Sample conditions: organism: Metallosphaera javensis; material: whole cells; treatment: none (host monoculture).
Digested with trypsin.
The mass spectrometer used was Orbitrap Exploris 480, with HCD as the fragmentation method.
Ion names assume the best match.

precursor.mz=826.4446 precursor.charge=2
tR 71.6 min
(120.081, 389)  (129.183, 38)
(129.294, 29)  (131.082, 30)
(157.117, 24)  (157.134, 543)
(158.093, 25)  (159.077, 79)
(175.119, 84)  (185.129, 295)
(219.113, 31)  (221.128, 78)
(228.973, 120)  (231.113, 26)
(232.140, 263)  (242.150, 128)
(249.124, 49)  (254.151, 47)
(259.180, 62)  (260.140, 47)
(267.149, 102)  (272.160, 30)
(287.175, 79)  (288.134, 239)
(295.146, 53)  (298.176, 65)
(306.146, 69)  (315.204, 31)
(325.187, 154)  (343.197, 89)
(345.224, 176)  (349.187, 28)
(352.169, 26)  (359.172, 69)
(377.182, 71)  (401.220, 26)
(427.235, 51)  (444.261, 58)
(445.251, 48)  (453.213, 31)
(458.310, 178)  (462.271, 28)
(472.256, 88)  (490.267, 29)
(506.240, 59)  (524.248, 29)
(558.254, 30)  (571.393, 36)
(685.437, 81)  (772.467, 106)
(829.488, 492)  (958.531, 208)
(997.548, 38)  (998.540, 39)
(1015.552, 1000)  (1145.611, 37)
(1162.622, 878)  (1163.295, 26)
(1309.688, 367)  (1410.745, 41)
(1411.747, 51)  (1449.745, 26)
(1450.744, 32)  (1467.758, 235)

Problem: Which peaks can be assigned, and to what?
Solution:
- 120.081: imm F
- 131.082: internal-GT-CO
- 157.134: a2
- 158.093: y1-NH3
- 159.077: internal-GT
- 175.119: y1
- 185.129: b2
- 221.128: internal-TF-CO
- 231.113: internal-TF-H2O
- 232.140: y2
- 242.150: b3
- 249.124: internal-TF
- 254.151: internal-IGT-H2O
- 267.149: internal-FF-CO
- 272.160: internal-IGT
- 288.134: internal-GTF-H2O
- 295.146: internal-FF
- 306.146: internal-GTF
- 315.204: a4
- 325.187: b4-H2O
- 343.197: b4
- 345.224: y3
- 453.213: internal-GTFF
- 458.310: y4
- 462.271: a5
- 472.256: b5-H2O
- 490.267: b5
- 571.393: y5
- 685.437: y6
- 772.467: y7
- 829.488: y8
- 958.531: y9
- 997.548: y10-H2O
- 1015.552: y10
- 1162.622: y11
- 1309.688: y12
- 1410.745: y13
- 1411.747: y13+i
- 1449.745: y14-H2O
- 1450.744: y14-NH3
- 1467.758: y14

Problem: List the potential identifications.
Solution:
- AIGTFFGEGSNILLGR (confidence 0.99)